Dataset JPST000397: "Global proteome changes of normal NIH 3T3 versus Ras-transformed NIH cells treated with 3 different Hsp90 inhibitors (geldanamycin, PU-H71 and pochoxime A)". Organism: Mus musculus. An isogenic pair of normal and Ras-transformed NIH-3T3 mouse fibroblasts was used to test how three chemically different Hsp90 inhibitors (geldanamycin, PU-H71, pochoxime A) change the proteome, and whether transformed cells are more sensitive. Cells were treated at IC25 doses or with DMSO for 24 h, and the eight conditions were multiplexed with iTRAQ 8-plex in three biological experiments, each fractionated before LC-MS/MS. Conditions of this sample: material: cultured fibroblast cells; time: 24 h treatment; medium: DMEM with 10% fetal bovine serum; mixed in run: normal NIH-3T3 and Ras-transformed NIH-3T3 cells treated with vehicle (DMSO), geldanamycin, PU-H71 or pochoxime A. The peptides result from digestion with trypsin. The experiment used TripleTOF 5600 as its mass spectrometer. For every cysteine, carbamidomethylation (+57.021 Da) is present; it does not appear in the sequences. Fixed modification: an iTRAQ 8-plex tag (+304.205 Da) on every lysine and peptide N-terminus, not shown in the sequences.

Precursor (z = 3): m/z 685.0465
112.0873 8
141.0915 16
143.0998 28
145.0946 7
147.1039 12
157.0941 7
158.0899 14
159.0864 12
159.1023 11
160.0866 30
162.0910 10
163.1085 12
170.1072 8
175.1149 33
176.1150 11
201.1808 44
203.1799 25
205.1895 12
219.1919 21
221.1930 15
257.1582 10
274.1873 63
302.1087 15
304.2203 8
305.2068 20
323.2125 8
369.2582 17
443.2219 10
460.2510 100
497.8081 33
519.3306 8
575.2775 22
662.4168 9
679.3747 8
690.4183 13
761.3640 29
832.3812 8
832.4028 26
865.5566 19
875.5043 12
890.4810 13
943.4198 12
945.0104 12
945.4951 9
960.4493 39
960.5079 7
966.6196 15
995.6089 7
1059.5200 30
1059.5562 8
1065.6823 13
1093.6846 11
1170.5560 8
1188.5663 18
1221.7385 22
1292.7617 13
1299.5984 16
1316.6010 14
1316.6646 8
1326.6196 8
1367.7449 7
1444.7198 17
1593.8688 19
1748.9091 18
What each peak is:
ion	m/z
y2	274.1873
y4	460.2510
y5	575.2775
y6	761.3640
y7	832.4028
y8	960.4493
y9	1059.5200
y10	1188.5663
y11	1316.6010
b1 2+	369.2582
b2	865.5566
b3 2+	497.8081
b4	1093.6846
b5	1221.7385
b6	1292.7617
b8	1593.8688
b10 2+	890.4810
y1-NH3	158.0899
y2-NH3	257.1582
y4-NH3	443.2219
y8-NH3	943.4198
y10-H2O	1170.5560
y11-NH3	1299.5984
a3	966.6196
a4	1065.6823
prec-NH3 3+	679.3747
R-NH3 immonium	112.0873
Best candidate: KQEVQAWDGEVR [99%]
Modified residues: only the fixed ones
Calculated mass: 2052.1214 Da
Backbone bonds with an ion: 9 of 11
Protein: Ubiquitin carboxyl-terminal hydrolase 5 (Usp5, P56399)
Organism: Mus musculus
Precursor neutral mass: 2052.118 Da